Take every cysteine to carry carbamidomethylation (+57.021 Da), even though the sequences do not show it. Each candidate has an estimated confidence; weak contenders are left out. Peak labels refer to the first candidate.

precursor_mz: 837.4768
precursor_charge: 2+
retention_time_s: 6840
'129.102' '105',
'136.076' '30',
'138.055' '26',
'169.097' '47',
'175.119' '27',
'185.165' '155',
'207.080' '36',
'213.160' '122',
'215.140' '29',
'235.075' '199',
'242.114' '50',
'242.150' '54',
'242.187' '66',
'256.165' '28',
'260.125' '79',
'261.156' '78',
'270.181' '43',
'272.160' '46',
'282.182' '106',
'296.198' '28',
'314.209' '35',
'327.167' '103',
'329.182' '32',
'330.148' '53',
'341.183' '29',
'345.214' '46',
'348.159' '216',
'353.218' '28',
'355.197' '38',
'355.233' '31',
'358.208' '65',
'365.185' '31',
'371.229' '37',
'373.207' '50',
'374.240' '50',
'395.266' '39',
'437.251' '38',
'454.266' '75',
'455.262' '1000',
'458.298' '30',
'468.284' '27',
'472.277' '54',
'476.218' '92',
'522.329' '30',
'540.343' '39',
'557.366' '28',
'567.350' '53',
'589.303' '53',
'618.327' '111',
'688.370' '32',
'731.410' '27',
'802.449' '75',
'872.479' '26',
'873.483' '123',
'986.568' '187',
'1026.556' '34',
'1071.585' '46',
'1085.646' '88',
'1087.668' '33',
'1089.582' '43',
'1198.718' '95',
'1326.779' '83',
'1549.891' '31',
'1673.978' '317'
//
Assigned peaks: 261.156 is y2, 358.208 is y3, 455.262 is y4, 618.327 is y5, 731.410 is y6, 802.449 is y7, 873.483 is y8, 986.568 is y9, 1085.646 is y10, 1198.718 is y11, 1326.779 is y12, 235.075 is b2, 348.159 is b3, 476.218 is b4, 589.303 is b5, 688.370 is b6, 129.102 is y1-H2O, 341.183 is y3-NH3, 437.251 is y4-H2O, 330.148 is b3-H2O, 207.080 is a2, 185.165 is int LV-CO, 213.160 is int LV, 242.150 is int LQ, 256.165 is int LAA, 329.182 is int SLQ, 355.233 is int LQL, 136.076 is imm(Y)
Best match: M[Oxidation]SLQLVLAALYPPNK (90%)
PTMs: oxidation on M1; Formula: C77H128N18O21S; Monoisotopic mass: 1672.9222 Da; Error: +10.0 ppm; Bonds covered: 12 of 14; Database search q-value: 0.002; Precursor neutral mass: 1672.939 Da; Stretches of unproven order: M1-S2, N14-K15

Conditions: Taxon: Apis mellifera. Crude venom squeezed from glands and reservoirs into water; reduced, alkylated, trypsin-digested, desalted on C18; nano-LC on Acclaim PepMap C18 (123 min gradient) with Q Exactive HF-X, label-free data-dependent acquisition. Experimental condition: material: crude venom. Digestion protease: trypsin. Recorded on Q Exactive HF-X.